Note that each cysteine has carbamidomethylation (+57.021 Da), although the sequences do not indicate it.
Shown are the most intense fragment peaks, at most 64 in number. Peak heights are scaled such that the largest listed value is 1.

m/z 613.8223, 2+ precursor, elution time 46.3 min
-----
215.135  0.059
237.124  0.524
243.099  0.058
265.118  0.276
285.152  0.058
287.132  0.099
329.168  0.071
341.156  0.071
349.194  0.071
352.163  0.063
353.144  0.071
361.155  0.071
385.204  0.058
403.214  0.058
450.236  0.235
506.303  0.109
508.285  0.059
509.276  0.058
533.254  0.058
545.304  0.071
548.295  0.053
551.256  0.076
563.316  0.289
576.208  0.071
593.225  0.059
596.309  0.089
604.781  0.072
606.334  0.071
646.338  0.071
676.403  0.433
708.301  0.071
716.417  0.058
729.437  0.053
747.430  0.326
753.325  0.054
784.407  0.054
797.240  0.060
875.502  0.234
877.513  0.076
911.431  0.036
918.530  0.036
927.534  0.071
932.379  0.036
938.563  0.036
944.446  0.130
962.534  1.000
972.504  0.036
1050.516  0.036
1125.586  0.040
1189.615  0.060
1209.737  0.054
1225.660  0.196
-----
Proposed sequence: TYSQALLTSSR
How sure: 0.99
Molecular formula: C52H87N15O19; Calculated mass: 1225.6303 Da; Matched intensity: 57%; Cleavages seen: 7 of 10; Residues the ladder does not order: T8-R11
Peak labels:
a2: 237.124
b2: 265.118
y4: 450.236
y5-H2O: 545.304
b5: 551.256
y5: 563.316
y6: 676.403
y7-H2O: 729.437
y7: 747.430
y8: 875.502
y9: 962.534
y10: 1125.586

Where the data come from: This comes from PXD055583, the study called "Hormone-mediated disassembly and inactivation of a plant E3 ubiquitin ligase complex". In terms of species, the sample is from Arabidopsis thaliana. Protease used: trypsin. Source instrument: TripleTOF 5600.